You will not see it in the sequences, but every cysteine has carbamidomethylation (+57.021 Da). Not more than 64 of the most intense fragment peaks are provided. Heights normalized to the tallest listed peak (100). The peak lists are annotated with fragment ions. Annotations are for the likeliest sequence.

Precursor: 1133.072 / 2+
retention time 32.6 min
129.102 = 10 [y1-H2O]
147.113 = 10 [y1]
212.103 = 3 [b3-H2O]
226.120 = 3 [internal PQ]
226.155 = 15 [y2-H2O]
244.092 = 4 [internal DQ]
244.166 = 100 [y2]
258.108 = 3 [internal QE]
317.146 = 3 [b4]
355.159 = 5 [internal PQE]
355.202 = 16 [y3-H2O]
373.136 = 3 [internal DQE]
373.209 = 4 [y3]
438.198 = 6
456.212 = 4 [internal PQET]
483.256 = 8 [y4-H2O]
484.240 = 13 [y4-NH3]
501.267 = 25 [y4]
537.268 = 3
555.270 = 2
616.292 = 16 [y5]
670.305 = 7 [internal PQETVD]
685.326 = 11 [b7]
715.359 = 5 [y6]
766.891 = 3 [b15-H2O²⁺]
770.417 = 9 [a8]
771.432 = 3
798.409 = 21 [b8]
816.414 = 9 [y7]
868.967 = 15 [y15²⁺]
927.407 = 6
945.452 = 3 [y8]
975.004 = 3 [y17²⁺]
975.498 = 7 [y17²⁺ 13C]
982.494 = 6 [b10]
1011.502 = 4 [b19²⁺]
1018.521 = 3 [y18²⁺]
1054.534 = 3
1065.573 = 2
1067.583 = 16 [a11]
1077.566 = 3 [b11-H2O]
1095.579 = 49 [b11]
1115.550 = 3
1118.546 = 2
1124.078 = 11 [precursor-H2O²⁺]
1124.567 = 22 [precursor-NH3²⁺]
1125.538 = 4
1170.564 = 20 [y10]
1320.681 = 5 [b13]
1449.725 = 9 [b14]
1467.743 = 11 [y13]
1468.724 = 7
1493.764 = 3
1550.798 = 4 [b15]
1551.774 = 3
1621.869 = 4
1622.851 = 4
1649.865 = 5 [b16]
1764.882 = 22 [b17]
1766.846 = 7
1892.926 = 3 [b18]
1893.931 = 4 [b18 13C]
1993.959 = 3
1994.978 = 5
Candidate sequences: {"ASASPDRIPSLPQETVDQEPK": "99%"}
Monoisotopic mass: 2264.1285 Da | Bond coverage: 15 of 20 | Observed mass: 2264.129 Da | Residues whose order the peaks leave open: A1-A3, P5-D6, P9-S10, P12-Q13

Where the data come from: Experimental condition: run type: standard. The peptide ions were fragmented by HCD. These are synthetic peptides, not a digest.